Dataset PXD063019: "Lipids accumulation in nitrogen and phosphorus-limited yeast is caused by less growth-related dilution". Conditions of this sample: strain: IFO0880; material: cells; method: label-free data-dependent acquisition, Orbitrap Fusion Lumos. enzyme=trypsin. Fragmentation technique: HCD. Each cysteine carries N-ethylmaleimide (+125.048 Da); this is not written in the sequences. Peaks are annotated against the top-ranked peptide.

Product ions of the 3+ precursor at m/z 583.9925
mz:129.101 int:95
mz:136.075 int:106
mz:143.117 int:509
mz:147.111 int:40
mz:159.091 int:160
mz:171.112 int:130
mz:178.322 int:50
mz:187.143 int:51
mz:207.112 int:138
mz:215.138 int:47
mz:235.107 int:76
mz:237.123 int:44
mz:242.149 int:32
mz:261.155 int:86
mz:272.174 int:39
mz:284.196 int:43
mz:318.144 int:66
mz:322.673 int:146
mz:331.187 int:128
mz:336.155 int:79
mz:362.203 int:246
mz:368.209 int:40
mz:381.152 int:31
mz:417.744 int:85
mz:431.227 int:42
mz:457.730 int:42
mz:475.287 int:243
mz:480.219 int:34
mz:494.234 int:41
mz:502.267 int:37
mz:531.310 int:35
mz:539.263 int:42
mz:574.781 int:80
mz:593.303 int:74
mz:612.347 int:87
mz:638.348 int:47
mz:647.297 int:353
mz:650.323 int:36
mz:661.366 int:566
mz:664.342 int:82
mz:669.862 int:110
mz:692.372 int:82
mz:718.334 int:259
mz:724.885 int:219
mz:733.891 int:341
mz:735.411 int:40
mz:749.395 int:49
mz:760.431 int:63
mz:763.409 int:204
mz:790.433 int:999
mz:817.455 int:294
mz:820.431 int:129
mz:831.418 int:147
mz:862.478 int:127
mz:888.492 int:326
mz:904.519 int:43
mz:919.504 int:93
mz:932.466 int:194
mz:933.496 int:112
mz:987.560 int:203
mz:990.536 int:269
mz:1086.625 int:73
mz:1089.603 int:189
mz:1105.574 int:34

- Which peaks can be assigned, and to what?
  147.111,y(1) +K
261.155,y(2) +N
362.203,y(3) +T
475.287,y(4) +L
661.366,y(5) +W
331.187,y(5)^2
760.431,y(6) +V
817.455,y(7) +G
888.492,y(8) +A
987.560,y(9) +V
1086.625,y(10) +V
612.347,y(11)^2 +H
669.862,y(12)^2 +D
733.891,y(13)^2 +Q
790.433,y(14)^2 +I
171.112,b(2) +GL
284.196,b(3) +I
664.342,b(6) +QDH
763.409,b(7) +V
862.478,b(8) +V
990.536,b(10) +AG
1089.603,b(11) +V
638.348,b(12)^2 +W
129.101,y(1)-18
322.673,y(5)-17^2
724.885,y(13)-18^2
143.117,a(2)
735.411,a(7)
187.143,internal LT-28
215.138,internal LT
242.149,internal IQ
381.152,internal QDH
480.219,internal QDHV
494.234,internal IQDH
159.091,immonium W

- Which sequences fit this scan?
  GLIQDHVVAGVWLTNK
Confidence in the match: 99%

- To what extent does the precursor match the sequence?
  We calculate m/z 583.9931, so the error is -1.0 ppm.

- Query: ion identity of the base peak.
  At m/z 790.433: y(14)^2, corresponding to the last 14 residues (IQDHVVAGVWLTNK), charge 2+.

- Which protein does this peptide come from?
  DNA-directed RNA polymerase subunit (RHTO0S_03e08702g, A0A061AMJ1, Rhodotorula toruloides), residues 754 to 769; it is shared, with other genes numbering 3.

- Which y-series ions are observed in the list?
  y1, y2, y3, y4, y5, y6, y7, y8, y9, y10, y11, y12, y13 and y14.